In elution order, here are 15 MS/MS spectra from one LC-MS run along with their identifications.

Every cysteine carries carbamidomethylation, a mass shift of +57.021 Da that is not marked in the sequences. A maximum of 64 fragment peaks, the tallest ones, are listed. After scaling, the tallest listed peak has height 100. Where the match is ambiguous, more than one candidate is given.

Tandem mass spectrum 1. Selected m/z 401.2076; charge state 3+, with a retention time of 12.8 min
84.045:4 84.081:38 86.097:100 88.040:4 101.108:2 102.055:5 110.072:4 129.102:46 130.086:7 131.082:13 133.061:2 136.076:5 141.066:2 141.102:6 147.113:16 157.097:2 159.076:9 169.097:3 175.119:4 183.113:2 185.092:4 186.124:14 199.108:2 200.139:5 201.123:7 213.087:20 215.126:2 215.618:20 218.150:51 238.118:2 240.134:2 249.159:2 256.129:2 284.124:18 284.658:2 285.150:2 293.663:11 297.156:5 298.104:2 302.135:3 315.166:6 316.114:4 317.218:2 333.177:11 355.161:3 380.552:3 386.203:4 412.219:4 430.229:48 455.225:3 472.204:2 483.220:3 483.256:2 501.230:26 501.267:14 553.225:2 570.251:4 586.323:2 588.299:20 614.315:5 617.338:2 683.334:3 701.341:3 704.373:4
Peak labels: 147.113 is y1 +K; 218.150 is y2 +A; 333.177 is y3 +D; 430.229 is y4 +P; 215.618 is y4(2+); 501.267 is y5 +A; 588.299 is y6 +S; 186.124 is b2 +GK; 315.166 is b3 +E; 386.203 is b4 +A; 501.230 is b5 +D; 614.315 is b6 +I; 701.341 is b7 +S; 129.102 is y1-H2O; 130.086 is y1-NH3; 200.139 is y2-H2O; 201.123 is y2-NH3; 412.219 is y4-H2O; 483.256 is y5-H2O; 169.097 is b2-NH3; 297.156 is b3-H2O; 185.092 is b4-NH3(2+); 483.220 is b5-H2O; 683.334 is b7-H2O; 586.323 is a6; 131.082 is int. SA-CO; 141.066 is int. SA-H2O; 159.076 is int. SA; 213.087 is int. PD; 238.118 is int. SAP-H2O; 256.129 is int. SAP; 284.124 is int. APD; 298.104 is int. EAD-H2O; 316.114 is int. EAD; 355.161 is int. APDA; 84.045 is immonium E-H2O; 84.081 is immonium K-NH3; 86.097 is immonium L/I; 88.040 is immonium D; 101.108 is immonium K; 102.055 is immonium E
First choice: GKEADISAPDAK
Certainty: 99%
Monoisotopic mass: 1200.5986 Da; Bond coverage: 10 of 11

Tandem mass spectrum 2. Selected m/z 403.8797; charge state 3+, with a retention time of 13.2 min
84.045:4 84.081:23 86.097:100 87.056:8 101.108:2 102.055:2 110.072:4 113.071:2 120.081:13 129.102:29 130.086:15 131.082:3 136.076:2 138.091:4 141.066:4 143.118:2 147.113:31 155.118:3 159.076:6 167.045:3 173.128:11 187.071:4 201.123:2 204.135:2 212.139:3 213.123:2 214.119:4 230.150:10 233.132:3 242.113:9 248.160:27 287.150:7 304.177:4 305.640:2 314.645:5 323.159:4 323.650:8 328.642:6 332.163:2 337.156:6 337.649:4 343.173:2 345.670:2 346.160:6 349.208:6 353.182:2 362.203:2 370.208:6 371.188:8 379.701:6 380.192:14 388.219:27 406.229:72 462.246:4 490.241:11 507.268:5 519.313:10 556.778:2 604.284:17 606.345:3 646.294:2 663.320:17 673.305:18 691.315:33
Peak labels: 147.113 is y1 +K; 248.160 is y2 +T; 349.208 is y3 +T; 406.229 is y4 +G; 519.313 is y5 +I; 606.345 is y6 +S; 304.177 is b2 +FR; 490.241 is b4 +GE; 604.284 is b5 +N; 691.315 is b6 +S; 346.160 is b6(2+); 129.102 is y1-H2O; 130.086 is y1-NH3; 230.150 is y2-H2O; 388.219 is y4-H2O; 287.150 is b2-NH3; 673.305 is b6-H2O; 337.156 is b6-H2O(2+); 337.649 is b6-NH3(2+); 462.246 is a4; 663.320 is a6; 131.082 is int. GT-CO; 141.066 is int. GT-H2O; 159.076 is int. GT; 173.128 is int. SI-CO; 187.071 is int. GE; 201.123 is int. SI; 343.173 is int. RGE; 84.045 is immonium E-H2O; 84.081 is immonium K-NH3; 86.097 is immonium L/I; 87.056 is immonium N; 101.108 is immonium K; 102.055 is immonium E; 120.081 is immonium F
First choice: FRGENSIGTTK
Certainty: 99%
Monoisotopic mass: 1208.6149 Da; Bond coverage: 8 of 10

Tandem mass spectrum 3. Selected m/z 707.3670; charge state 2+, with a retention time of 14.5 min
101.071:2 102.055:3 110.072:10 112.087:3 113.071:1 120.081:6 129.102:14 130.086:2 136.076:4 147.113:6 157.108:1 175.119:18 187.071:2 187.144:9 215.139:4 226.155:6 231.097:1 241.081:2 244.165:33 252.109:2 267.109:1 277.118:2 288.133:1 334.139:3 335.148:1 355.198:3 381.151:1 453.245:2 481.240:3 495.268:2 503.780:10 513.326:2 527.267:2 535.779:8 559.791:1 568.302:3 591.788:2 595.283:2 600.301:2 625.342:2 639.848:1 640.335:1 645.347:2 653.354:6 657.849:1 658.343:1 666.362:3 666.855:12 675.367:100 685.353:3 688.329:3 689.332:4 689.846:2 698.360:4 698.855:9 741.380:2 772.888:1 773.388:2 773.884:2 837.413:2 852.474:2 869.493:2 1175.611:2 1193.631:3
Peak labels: 175.119 is y1 +R; 535.779 is y8(2+); 600.301 is y9(2+) +E; 215.139 is b2 +TL; 481.240 is b4 +EH; 595.283 is b5 +N; 837.413 is b7 +LE; 157.108 is y1-H2O; 513.326 is y4-CH4SO; 689.332 is y5-NH3; 869.493 is y7-CH4SO; 503.780 is y8-CH4SO(2+); 527.267 is y8-NH3(2+); 568.302 is y9-CH4SO(2+); 591.788 is y9-NH3(2+); 1175.611 is b10-CH4SO; 187.144 is a2; 453.245 is a4; 675.367 is parent-CH4SO(2+); 698.360 is parent-H2O(2+); 698.855 is parent-NH3(2+); 381.151 is int. EHN; 102.055 is immonium E; 110.072 is immonium H; 112.087 is immonium R-NH3
First choice: TLEHNLEVM(ox)RR
Certainty: 99%
Monoisotopic mass: 1412.7194 Da; Bond coverage: 6 of 10

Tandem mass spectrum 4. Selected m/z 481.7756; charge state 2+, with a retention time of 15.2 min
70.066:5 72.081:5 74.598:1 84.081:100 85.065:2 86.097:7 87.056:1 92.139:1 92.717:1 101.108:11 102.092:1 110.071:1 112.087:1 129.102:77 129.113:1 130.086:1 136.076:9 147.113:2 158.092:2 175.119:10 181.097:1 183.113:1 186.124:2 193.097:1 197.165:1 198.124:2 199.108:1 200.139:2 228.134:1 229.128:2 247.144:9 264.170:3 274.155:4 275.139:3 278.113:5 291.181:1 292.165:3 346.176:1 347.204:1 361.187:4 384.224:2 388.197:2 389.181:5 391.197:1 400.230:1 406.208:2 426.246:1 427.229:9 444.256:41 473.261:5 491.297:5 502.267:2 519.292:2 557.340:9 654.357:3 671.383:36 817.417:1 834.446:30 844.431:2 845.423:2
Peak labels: 175.119 is y1 +R; 347.204 is y3 +TA; 444.256 is y4 +P; 557.340 is y5 +I; 671.383 is y6 +N; 834.446 is y7 +Y; 292.165 is b2 +KY; 406.208 is b3 +N; 519.292 is b4 +I; 158.092 is y1-NH3; 229.128 is y2-NH3; 426.246 is y4-H2O; 427.229 is y4-NH3; 654.357 is y6-NH3; 817.417 is y7-NH3; 274.155 is b2-H2O; 275.139 is b2-NH3; 388.197 is b3-H2O; 389.181 is b3-NH3; 502.267 is b4-NH3; 101.108 is a1; 264.170 is a2; 491.297 is a4; 473.261 is parent-NH3(2+); 181.097 is int. PT-H2O; 199.108 is int. PT; 200.139 is int. NI-CO; 228.134 is int. NI; 278.113 is int. YN; 391.197 is int. YNI; 70.066 is immonium P; 84.081 is immonium K-NH3; 86.097 is immonium L/I; 87.056 is immonium N; 112.087 is immonium R-NH3; 129.113 is immonium R; 136.076 is immonium Y
First choice: KYNIPTAR
Certainty: 99%
Monoisotopic mass: 961.5345 Da; Bond coverage: 6 of 7

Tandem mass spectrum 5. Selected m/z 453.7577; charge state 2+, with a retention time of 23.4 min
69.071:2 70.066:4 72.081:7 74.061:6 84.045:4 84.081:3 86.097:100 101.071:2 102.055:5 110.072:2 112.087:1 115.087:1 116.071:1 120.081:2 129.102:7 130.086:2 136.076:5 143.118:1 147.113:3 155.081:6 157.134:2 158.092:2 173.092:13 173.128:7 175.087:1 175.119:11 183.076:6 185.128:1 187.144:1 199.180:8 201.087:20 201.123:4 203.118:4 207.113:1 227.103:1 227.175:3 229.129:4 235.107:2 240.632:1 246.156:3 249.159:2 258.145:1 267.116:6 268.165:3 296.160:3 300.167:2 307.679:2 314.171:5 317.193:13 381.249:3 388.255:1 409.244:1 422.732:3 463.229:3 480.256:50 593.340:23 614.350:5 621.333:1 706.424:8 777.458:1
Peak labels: 175.119 is y1 +R; 246.156 is y2 +A; 317.193 is y3 +A; 480.256 is y4 +Y; 240.632 is y4(2+); 593.340 is y5 +I; 706.424 is y6 +L; 777.458 is y7 +A; 201.087 is b2 +EA; 314.171 is b3 +L; 158.092 is y1-NH3; 229.129 is y2-NH3; 300.167 is y3-NH3; 463.229 is y4-NH3; 183.076 is b2-H2O; 296.160 is b3-H2O; 409.244 is b4-H2O; 102.055 is a1; 173.092 is a2; 157.134 is int. AL-CO; 185.128 is int. AL; 199.180 is int. LI-CO; 207.113 is int. YA-CO; 227.175 is int. LI; 235.107 is int. YA; 84.045 is immonium E-H2O; 86.097 is immonium L/I; 112.087 is immonium R-NH3; 136.076 is immonium Y
First choice: EALIYAAR
Certainty: 99%
Monoisotopic mass: 905.4971 Da; Bond coverage: 7 of 7

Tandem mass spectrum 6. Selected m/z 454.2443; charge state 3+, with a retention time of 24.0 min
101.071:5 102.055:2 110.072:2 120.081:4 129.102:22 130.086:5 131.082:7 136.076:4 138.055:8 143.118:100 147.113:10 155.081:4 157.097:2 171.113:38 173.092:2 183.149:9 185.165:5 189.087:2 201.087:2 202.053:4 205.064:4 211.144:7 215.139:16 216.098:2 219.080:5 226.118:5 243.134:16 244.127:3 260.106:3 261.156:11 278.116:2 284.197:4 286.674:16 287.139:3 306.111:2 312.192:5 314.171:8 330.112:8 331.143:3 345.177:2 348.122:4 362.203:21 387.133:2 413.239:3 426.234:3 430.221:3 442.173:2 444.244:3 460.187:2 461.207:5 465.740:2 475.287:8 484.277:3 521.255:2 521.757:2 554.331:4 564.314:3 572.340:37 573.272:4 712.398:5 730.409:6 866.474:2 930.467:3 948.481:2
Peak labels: 147.113 is y1 +K; 261.156 is y2 +N; 131.082 is y2(2+); 362.203 is y3 +T; 475.287 is y4 +L; 572.340 is y5 +P; 286.674 is y5(2+); 730.409 is y7 +GT; 948.481 is y9 +AM(ox); 171.113 is b2 +AV; 284.197 is b3 +I; 413.239 is b4 +E; 484.277 is b5 +A; 129.102 is y1-H2O; 130.086 is y1-NH3; 244.127 is y2-NH3; 345.177 is y3-NH3; 173.092 is y3-NH3(2+); 554.331 is y5-H2O; 712.398 is y7-H2O; 430.221 is y8-H2O(2+); 930.467 is y9-H2O; 465.740 is y9-H2O(2+); 143.118 is a2; 183.149 is int. PL-CO; 201.087 is int. EA; 205.064 is int. M(ox)G; 211.144 is int. PL; 215.139 is int. LT; 216.098 is int. TN; 219.080 is int. AM(ox); 243.134 is int. IE; 306.111 is int. M(ox)GT; 312.192 is int. TPL; 314.171 is int. IEA; 330.112 is int. EAM(ox)-H2O; 348.122 is int. EAM(ox); 426.234 is int. PLTN; 461.207 is int. IEAM(ox); 102.055 is immonium E
First choice: AVIEAM(ox)GTPLTNK
Certainty: 99%
Monoisotopic mass: 1359.7068 Da; Bond coverage: 10 of 12

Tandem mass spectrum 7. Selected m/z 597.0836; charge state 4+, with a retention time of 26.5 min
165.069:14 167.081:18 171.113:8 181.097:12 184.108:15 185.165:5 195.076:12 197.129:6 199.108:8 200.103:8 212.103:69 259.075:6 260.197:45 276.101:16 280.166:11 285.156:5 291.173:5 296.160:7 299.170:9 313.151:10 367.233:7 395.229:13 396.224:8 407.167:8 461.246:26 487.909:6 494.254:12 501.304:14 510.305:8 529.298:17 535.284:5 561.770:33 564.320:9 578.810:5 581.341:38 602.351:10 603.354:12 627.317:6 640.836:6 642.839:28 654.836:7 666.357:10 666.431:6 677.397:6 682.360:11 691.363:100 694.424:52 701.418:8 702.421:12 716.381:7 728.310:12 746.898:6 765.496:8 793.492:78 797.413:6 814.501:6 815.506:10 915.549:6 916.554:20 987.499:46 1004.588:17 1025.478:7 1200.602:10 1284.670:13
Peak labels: 260.197 is y2 +LK; 529.298 is y5 +GPD; 666.357 is y6 +H; 987.499 is y9 +PSH; 494.254 is y9(2+); 1284.670 is y12 +PTV; 642.839 is y12(2+); 691.363 is y13(2+) +P; 461.246 is y13(3+); 510.305 is b5; 581.341 is b6 +A; 291.173 is b6(2+); 694.424 is b7 +I; 793.492 is b8 +V; 1004.588 is b10 +PN; 682.360 is y13-H2O(2+); 564.320 is b6-NH3; 677.397 is b7-NH3; 666.431 is a7; 765.496 is a8; 171.113 is int. PT-CO; 181.097 is int. PT-H2O; 184.108 is int. PN-CO; 197.129 is int. VP; 199.108 is int. PT; 212.103 is int. PN; 296.160 is int. PPT; 299.170 is int. INA; 395.229 is int. PPTV; 396.224 is int. PINA; 407.167 is int. HGPD
First choice: KGPINAIVPNPPTVPSHHGPDLK
Certainty: 90%
Monoisotopic mass: 2384.2965 Da; Bond coverage: 10 of 22

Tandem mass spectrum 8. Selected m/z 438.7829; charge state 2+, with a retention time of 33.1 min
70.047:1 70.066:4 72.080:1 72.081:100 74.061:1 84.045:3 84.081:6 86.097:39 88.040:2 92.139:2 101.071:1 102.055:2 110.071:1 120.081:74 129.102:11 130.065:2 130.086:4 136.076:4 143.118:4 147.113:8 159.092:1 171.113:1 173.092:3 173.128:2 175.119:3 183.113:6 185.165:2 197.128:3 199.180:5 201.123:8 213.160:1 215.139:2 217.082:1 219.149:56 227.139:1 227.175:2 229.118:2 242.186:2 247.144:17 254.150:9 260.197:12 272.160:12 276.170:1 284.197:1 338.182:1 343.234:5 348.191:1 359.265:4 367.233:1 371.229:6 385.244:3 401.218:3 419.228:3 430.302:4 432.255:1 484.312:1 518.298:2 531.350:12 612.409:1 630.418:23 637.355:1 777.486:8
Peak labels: 147.113 is y1 +K; 260.197 is y2 +L; 359.265 is y3 +V; 430.302 is y4 +A; 531.350 is y5 +T; 630.418 is y6 +V; 777.486 is y7 +F; 247.144 is b2 +VF; 518.298 is b5 +VTA; 129.102 is y1-H2O; 130.086 is y1-NH3; 242.186 is y2-H2O; 612.409 is y6-H2O; 219.149 is a2; 143.118 is int. AV-CO; 171.113 is int. AV; 173.092 is int. TA; 173.128 is int. VT-CO; 183.113 is int. VT-H2O; 185.165 is int. VL-CO; 201.123 is int. VT; 213.160 is int. VL; 254.150 is int. VTA-H2O; 272.160 is int. VTA; 284.197 is int. AVL; 348.191 is int. FVT; 371.229 is int. VTAV; 385.244 is int. TAVL; 419.228 is int. FVTA; 72.081 is immonium V; 74.061 is immonium T; 84.081 is immonium K-NH3; 86.097 is immonium L/I; 120.081 is immonium F
First choice: VFVTAVLK
Certainty: 99%
Monoisotopic mass: 875.5480 Da; Bond coverage: 7 of 7

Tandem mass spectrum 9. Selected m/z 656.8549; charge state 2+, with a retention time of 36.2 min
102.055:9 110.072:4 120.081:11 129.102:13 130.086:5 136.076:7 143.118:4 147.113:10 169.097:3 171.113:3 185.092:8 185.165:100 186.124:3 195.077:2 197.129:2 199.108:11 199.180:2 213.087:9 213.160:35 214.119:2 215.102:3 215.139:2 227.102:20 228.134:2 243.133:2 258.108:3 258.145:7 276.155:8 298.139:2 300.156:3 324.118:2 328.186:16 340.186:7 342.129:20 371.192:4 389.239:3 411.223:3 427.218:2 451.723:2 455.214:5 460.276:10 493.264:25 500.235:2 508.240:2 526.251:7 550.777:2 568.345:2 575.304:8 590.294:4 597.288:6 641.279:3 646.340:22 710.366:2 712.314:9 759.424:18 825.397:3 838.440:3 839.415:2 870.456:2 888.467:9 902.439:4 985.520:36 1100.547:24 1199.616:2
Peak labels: 147.113 is y1 +K; 276.155 is y2 +E; 389.239 is y3 +I; 460.276 is y4 +A; 575.304 is y5 +D; 646.340 is y6 +A; 759.424 is y7 +I; 888.467 is y8 +E; 985.520 is y9 +P; 493.264 is y9(2+); 1100.547 is y10 +D; 550.777 is y10(2+); 1199.616 is y11 +V; 213.160 is b2 +LV; 328.186 is b3 +D; 129.102 is y1-H2O; 130.086 is y1-NH3; 258.145 is y2-H2O; 870.456 is y8-H2O; 185.165 is a2; 185.092 is int. DP-CO; 199.108 is int. PE-CO; 213.087 is int. DP; 215.102 is int. VD; 215.139 is int. EI-CO; 227.102 is int. PE; 243.133 is int. EI; 258.108 is int. ADA; 300.156 is int. IAD; 324.118 is int. DPE-H2O; 340.186 is int. PEI; 342.129 is int. DPE; 371.192 is int. IADA; 411.223 is int. PEIA; 455.214 is int. DPEI; 526.251 is int. PEIAD; 597.288 is int. PEIADA; 102.055 is immonium E
First choice: LVDPEIADAIEK
Certainty: 99%
Monoisotopic mass: 1311.6922 Da; Bond coverage: 11 of 11

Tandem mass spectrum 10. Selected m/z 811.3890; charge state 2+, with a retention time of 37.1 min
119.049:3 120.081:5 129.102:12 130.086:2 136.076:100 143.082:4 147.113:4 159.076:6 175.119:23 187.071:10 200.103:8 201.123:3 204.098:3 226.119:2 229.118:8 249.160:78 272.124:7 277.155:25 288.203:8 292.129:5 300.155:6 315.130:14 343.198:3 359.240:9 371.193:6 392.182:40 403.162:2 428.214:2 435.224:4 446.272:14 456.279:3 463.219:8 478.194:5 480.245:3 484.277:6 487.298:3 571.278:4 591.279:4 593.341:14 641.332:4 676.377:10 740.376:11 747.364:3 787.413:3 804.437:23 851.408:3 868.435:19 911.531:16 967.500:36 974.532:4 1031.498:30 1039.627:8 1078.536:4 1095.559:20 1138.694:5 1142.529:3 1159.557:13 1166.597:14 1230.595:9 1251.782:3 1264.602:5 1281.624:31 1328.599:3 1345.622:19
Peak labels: 175.119 is y1 +R; 288.203 is y2 +I; 359.240 is y3 +A; 446.272 is y4 +S; 593.341 is y5 +F; 740.376 is y6 +M(ox); 868.435 is y7 +Q; 1031.498 is y8 +Y; 1159.557 is y9 +Q; 1230.595 is y10 +A; 1345.622 is y11 +D; 277.155 is b2 +YL; 392.182 is b3 +D; 463.219 is b4 +A; 591.279 is b5 +Q; 676.377 is y6-CH4SO; 804.437 is y7-CH4SO; 851.408 is y7-NH3; 967.500 is y8-CH4SO; 1095.559 is y9-CH4SO; 1142.529 is y9-NH3; 571.278 is y9-H2O(2+); 1166.597 is y10-CH4SO; 1281.624 is y11-CH4SO; 1328.599 is y11-NH3; 249.160 is a2; 435.224 is a4; 159.076 is int. SA; 187.071 is int. DA; 200.103 is int. AQ; 201.123 is int. LD-CO; 229.118 is int. LD; 292.129 is int. QY; 300.155 is int. LDA; 315.130 is int. DAQ; 428.214 is int. LDAQ; 478.194 is int. DAQY; 120.081 is immonium F; 136.076 is immonium Y
First choice: YLDAQYQM(ox)FSAIR
Certainty: 99%
Monoisotopic mass: 1620.7606 Da; Bond coverage: 11 of 12

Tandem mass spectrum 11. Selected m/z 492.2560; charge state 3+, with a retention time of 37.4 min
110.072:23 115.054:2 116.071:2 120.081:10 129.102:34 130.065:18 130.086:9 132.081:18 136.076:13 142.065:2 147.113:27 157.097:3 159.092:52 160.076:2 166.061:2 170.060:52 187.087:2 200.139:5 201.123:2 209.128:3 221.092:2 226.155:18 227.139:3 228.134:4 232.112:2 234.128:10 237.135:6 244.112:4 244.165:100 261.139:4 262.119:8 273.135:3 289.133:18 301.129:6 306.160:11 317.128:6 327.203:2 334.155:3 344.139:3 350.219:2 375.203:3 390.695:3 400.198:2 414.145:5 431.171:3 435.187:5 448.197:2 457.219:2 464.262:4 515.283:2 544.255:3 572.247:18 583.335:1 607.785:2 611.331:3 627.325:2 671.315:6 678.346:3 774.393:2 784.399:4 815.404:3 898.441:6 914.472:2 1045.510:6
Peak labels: 147.113 is y1 +K; 244.165 is y2 +P; 515.283 is y5 +GVD; 678.346 is y6 +Y; 815.404 is y7 +H; 914.472 is y8 +V; 334.155 is b2 +WF; 448.197 is b3 +N; 129.102 is y1-H2O; 130.086 is y1-NH3; 226.155 is y2-H2O; 227.139 is y2-NH3; 431.171 is b3-NH3; 544.255 is b4-NH3; 390.695 is b6-NH3(2+); 607.785 is b10-NH3(2+); 306.160 is a2; 157.097 is int. GV; 200.139 is int. NI-CO; 221.092 is int. YG; 228.134 is int. NI; 237.135 is int. VH; 262.119 is int. FN; 273.135 is int. HY-CO; 301.129 is int. HY; 327.203 is int. NIV; 350.219 is int. IVH; 375.203 is int. FNI; 400.198 is int. VHY; 435.187 is int. YGVD; 457.219 is int. VHYG; 464.262 is int. NIVH; 110.072 is immonium H; 120.081 is immonium F; 136.076 is immonium Y; 159.092 is immonium W
First choice: WFNIVHYGVDPK
Certainty: 99%
Monoisotopic mass: 1473.7405 Da; Bond coverage: 8 of 11

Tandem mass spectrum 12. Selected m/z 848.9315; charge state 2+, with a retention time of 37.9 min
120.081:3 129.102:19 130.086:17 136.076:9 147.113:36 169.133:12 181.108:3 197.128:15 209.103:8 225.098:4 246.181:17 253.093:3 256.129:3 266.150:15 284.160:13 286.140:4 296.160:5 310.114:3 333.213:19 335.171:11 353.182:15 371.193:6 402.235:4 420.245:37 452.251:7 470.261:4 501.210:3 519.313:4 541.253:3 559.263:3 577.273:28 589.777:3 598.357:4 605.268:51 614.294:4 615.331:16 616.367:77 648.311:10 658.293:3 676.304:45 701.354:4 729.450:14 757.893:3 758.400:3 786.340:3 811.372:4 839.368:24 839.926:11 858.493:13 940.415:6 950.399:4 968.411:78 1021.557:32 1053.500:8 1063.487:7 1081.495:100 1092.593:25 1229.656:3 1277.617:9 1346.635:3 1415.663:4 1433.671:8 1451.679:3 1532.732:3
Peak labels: 147.113 is y1 +K; 246.181 is y2 +V; 333.213 is y3 +S; 420.245 is y4 +S; 519.313 is y5 +V; 616.367 is y6 +P; 729.450 is y7 +I; 858.493 is y8 +E; 1021.557 is y9 +Y; 1092.593 is y10 +A; 1229.656 is y11 +H; 615.331 is y11(2+); 701.354 is y13(2+) +GD; 757.893 is y14(2+) +L; 296.160 is b3 +(pyro)-QAL; 353.182 is b4 +G; 605.268 is b6 +DH; 676.304 is b7 +A; 839.368 is b8 +Y; 968.411 is b9 +E; 1081.495 is b10 +I; 541.253 is b10(2+); 589.777 is b11(2+) +P; 1277.617 is b12 +V; 1451.679 is b14 +SS; 129.102 is y1-H2O; 130.086 is y1-NH3; 402.235 is y4-H2O; 598.357 is y6-H2O; 335.171 is b4-H2O; 658.293 is b7-H2O; 950.399 is b9-H2O; 1063.487 is b10-H2O; 1346.635 is b13-H2O; 1433.671 is b14-H2O; 1532.732 is b15-H2O; 577.273 is a6; 648.311 is a7; 811.372 is a8; 940.415 is a9; 1053.500 is a10; 839.926 is parent-H2O(2+); 169.133 is int. PV-CO; 181.108 is int. HA-CO; 197.128 is int. PV; 209.103 is int. HA; 225.098 is int. DH-CO; 253.093 is int. DH; 266.150 is int. PVS-H2O; 284.160 is int. PVS; 286.140 is int. LGD; 310.114 is int. GDH; 371.193 is int. PVSS; 470.261 is int. PVSSV; 501.210 is int. HAYE; 136.076 is immonium Y; 758.400 is y14(2+)+i
First choice: (pyro)-QALGDHAYEIPVSSVK
Certainty: 99%
Monoisotopic mass: 1695.8468 Da; Bond coverage: 14 of 15

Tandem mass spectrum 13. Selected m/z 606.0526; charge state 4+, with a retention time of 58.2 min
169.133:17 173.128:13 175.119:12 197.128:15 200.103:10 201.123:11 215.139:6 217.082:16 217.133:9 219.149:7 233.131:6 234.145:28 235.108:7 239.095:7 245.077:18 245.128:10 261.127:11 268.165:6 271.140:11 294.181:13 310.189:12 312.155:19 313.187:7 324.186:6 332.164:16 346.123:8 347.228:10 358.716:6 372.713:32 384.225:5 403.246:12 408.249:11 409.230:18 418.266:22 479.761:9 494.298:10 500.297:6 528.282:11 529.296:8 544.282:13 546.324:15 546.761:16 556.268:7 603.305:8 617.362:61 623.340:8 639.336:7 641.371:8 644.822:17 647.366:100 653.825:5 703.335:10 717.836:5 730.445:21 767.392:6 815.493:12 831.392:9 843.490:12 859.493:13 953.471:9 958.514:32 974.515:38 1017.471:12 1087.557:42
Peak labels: 175.119 is y1 +R; 409.230 is y3 +PH; 556.268 is y4 +M(ox); 703.335 is y5 +F; 831.392 is y6 +Q; 1017.471 is y7 +W; 261.127 is b2 +M(ox)L; 332.164 is b3 +A; 528.282 is b5 +PV; 641.371 is b6 +L; 639.336 is y5-CH4SO; 767.392 is y6-CH4SO; 953.471 is y7-CH4SO; 197.128 is b2-CH4SO; 268.165 is b3-CH4SO; 233.131 is a2
First choice: M(ox)LAPVLAFTSEEVWQFM(ox)PHR
Certainty: 90%
Monoisotopic mass: 2420.1657 Da; Bond coverage: 10 of 19
Probably mixed in: VFRPFPVDELAQALSK/3 at m/z 606.34, with 234.145 is y2; 347.228 is y3; 403.246 is b3; 418.266 is y4; 500.297 is b4; 546.324 is y5; 617.362 is y6; 647.366 is b5; 730.445 is y7; 843.490 is b7; 859.493 is y8; 958.514 is b8; 974.515 is y9; 1087.557 is b9

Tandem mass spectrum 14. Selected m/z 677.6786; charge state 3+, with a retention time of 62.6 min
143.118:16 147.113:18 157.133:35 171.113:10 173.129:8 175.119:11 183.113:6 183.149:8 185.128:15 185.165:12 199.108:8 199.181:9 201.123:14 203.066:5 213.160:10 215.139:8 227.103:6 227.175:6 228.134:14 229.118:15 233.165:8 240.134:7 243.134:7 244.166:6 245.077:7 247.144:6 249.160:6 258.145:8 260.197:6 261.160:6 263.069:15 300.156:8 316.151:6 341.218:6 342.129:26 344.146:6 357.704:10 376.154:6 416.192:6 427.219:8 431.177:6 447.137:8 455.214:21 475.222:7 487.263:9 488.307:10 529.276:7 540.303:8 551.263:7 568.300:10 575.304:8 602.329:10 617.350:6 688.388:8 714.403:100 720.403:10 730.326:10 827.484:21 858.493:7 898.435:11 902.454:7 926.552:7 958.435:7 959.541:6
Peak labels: 147.113 is y1 +K; 260.197 is y2 +L; 488.307 is y4 +DL; 617.350 is y5 +E; 714.403 is y6 +P; 357.704 is y6(2+); 827.484 is y7 +I; 926.552 is y8 +V; 185.128 is b2 +AL; 300.156 is b3 +D; 730.326 is b7; 958.435 is b9 +LD; 157.133 is a2; 316.151 is int. LDS; 342.129 is int. PED; 344.146 is int. DEV; 376.154 is int. LDM(ox); 431.177 is int. LDSD; 447.137 is int. DSDE; 455.214 is int. IPED; 475.222 is int. VLDM(ox); 568.300 is int. PEDLL
First choice: ALDSDEVLDM(ox)VIPEDLLK
Certainty: 99%
Monoisotopic mass: 2030.0129 Da; Bond coverage: 11 of 17

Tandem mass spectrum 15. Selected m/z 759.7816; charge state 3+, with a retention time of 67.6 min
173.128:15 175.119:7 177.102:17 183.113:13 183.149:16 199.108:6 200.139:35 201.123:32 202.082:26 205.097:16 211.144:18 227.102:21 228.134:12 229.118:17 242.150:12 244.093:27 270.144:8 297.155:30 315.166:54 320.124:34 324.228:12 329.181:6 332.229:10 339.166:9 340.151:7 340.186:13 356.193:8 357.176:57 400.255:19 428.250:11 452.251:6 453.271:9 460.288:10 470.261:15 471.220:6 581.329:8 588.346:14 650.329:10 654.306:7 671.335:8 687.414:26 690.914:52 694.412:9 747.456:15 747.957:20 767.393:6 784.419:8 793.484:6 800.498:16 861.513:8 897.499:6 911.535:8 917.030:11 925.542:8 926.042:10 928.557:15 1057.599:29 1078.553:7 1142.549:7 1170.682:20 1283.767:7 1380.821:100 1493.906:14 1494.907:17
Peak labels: 332.229 is y3 +GKK; 460.288 is y4 +Q; 588.346 is y5 +Q; 687.414 is y6 +V; 800.498 is y7 +I; 928.557 is y8 +Q; 1057.599 is y9 +E; 1170.682 is y10 +L; 1283.767 is y11 +L; 1380.821 is y12 +P; 690.914 is y12(2+); 1493.906 is y13 +L; 747.456 is y13(2+); 861.513 is y15(2+) +DI; 925.542 is y16(2+) +Q; 201.123 is b2 +IS; 315.166 is b3 +N; 428.250 is b4 +I; 671.335 is b6 +QD; 784.419 is b7 +I; 897.499 is b8 +L; 911.535 is y8-NH3; 917.030 is y16-NH3(2+); 183.113 is b2-H2O; 297.155 is b3-H2O; 654.306 is b6-NH3; 767.393 is b7-NH3; 173.128 is a2; 400.255 is a4; 183.149 is int. LP-CO; 200.139 is int. NI-CO; 202.082 is int. SN; 211.144 is int. LP; 228.134 is int. NI; 229.118 is int. DI; 242.150 is int. IQ; 244.093 is int. QD; 324.228 is int. ILP; 356.193 is int. NIQ; 357.176 is int. IQD; 453.271 is int. PLLE; 470.261 is int. IQDI; 471.220 is int. NIQD; 581.329 is int. PLLEQ; 694.412 is int. PLLEQI; 747.957 is y13(2+)+i; 926.042 is y16(2+)+i; 1494.907 is y13+i
First choice: ISNIQDILPLLEQIVQQGKK
Certainty: 99%
Monoisotopic mass: 2276.3104 Da; Bond coverage: 16 of 19

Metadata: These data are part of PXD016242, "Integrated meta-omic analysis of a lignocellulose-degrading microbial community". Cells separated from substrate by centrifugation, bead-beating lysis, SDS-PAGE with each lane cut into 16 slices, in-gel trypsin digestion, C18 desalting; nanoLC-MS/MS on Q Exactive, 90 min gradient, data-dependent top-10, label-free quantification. Conditions of this sample: organism: SEM1b microbial consortium (Ruminiclostridium thermocellum, Coprothermobacter proteolyticus, Methanothermobacter thermautotrophicus and others); material: cells from culture; medium: spruce cellulose medium; time: 23 h. Protease used: trypsin. Spectra from Q Exactive, fragmentation method HCD.